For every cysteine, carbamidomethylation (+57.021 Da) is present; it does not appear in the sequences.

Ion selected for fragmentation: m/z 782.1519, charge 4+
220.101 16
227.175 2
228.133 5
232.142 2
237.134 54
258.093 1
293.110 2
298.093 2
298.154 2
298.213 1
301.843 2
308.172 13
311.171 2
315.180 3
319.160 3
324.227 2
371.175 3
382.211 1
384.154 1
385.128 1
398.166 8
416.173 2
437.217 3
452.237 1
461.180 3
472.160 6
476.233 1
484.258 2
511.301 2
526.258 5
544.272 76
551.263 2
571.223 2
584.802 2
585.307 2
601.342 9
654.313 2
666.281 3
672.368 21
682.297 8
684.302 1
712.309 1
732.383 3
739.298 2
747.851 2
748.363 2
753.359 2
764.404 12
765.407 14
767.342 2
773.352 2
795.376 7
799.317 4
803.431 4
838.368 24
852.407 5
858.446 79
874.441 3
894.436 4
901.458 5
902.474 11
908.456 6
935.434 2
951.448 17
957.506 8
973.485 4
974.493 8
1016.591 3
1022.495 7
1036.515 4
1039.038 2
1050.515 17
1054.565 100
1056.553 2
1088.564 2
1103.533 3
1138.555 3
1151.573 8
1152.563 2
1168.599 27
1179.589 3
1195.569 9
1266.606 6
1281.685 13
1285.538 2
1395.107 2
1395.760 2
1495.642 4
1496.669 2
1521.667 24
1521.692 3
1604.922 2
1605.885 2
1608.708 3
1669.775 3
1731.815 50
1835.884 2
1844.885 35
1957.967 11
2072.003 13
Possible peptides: {"VHAENDTALVSSHCPIIINPVWKPQGDK": "secure, 99%"}
Modifications: only the fixed ones; Elemental formula: C138H217N39O42S; Precursor mass error: +0.7 ppm; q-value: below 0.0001; Taxon: Sordaria macrospora; Residues whose order the peaks leave open: V1-H2, S11-C14, P15-I16, P24-Q25, G26-K28
Fragment assignments: 227.175 = int II, 228.133 = int IN, 237.134 = b2, 298.093 = int HC, 308.172 = b3, 311.171 = int NPV, 315.180 = int WK, 319.160 = y3, 324.227 = int PII, 371.175 = int CPI, 385.128 = int SHC, 398.166 = int PQGD, 437.217 = b4, 472.160 = int SSHC, 476.233 = b9²⁺, 484.258 = int CPII, 511.301 = int PVWK, 526.258 = y5-H2O, 544.272 = y5, 551.263 = b5, 584.802 = y10²⁺, 666.281 = b6, 672.368 = y6, 767.342 = b7, 838.368 = b8, 858.446 = y7, 951.448 = b9, 957.506 = y8, 1036.515 = b19²⁺, 1050.515 = b10, 1054.565 = y9, 1151.573 = y10-NH3, 1168.599 = y10, 1281.685 = y11, 1521.667 = b14, 1604.922 = y14, 1731.815 = b16, 1844.885 = b17, 1957.967 = b18, 2072.003 = b19

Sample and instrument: Material from Sordaria macrospora was analysed. Enzymatic digestion was performed using trypsin.